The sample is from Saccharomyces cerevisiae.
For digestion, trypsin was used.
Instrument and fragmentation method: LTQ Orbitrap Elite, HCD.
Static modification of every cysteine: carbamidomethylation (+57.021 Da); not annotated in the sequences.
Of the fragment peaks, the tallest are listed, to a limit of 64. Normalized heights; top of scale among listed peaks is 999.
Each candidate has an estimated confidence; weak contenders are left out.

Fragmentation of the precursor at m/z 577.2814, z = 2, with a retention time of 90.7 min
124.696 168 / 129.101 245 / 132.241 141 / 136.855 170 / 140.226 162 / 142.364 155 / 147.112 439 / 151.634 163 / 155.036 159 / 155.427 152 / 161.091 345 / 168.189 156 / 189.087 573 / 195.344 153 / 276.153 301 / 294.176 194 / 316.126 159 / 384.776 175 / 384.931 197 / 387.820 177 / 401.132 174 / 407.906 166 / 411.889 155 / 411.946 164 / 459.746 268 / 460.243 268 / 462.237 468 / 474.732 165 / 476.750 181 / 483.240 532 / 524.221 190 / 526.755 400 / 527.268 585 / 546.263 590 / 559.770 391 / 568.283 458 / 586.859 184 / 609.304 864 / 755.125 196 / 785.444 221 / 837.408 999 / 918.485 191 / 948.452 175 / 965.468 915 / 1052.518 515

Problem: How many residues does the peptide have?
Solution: Residues: 8.

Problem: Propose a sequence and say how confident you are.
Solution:
  TSQK[+100.0160]FWEK - high, 99%

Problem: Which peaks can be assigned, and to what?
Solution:
  129.101 y1-H2O
  147.112 y1
  161.091 a2
  189.087 b2
  276.153 y2
  316.126 internal WE
  462.237 y3
  474.732 y6-NH3++
  483.240 y6++
  526.755 y7++
  568.283 p-H2O++
  609.304 y4
  837.408 y5
  948.452 y6-NH3
  965.468 y6
  1052.518 y7

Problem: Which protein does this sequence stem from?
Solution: Protein ATP12, mitochondrial (ATP12, P22135), residues 50 to 57.

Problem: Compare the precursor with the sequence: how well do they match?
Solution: The mass error is +2.7 ppm, as the calculated m/z is 577.2798.

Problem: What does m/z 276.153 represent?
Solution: The signal at m/z 276.153 is annotated y2: the last 2 residues (EK), charge 1+.

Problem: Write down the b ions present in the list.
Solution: b2.